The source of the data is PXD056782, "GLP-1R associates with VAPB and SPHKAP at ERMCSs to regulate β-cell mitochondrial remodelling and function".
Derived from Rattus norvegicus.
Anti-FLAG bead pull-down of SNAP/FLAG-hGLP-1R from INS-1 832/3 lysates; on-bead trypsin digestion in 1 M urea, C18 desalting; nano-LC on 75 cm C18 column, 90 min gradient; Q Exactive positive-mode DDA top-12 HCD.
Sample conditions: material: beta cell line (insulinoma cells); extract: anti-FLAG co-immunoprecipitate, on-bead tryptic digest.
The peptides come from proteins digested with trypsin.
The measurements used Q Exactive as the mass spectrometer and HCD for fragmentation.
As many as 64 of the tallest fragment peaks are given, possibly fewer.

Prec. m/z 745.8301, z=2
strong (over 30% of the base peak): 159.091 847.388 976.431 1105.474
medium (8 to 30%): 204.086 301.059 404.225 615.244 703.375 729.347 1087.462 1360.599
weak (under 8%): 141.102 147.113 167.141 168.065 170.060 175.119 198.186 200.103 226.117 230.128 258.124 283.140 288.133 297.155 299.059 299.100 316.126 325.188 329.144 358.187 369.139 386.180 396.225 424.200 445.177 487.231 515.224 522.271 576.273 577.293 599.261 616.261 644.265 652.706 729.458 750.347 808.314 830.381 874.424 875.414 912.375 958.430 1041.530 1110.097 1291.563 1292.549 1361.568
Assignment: GAAWEEPSSGN(+0.98)GTAR (0.98)
PTMs: deamidation on N11
Molecular formula: C61H91N19O25
Precursor mass error: +1.5 ppm
Intensity explained: 63%
Cleavages seen: 7 of 14
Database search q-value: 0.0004
Protein's organism: Rattus norvegicus
Stretches of unproven order: G1-A3, P7-S9, G10-N11, G12-A14
Peak labels: 175.119 (y1 +R); 404.225 (y4 +GTA); 576.273 (y6 +GN(+0.98)); 847.388 (y9 +PSS); 424.200 (y9++); 976.431 (y10 +E); 1105.474 (y11 +E); 1291.563 (y12 +W); 200.103 (b3 +GAA); 386.180 (b4 +W); 515.224 (b5 +E); 644.265 (b6 +E); 958.430 (y10-H2O); 1087.462 (y11-H2O); 358.187 (a4); 487.231 (a5); 230.128 (int AW-CO); 258.124 (int AW); 329.144 (int PSSG); 159.091 (imm(W))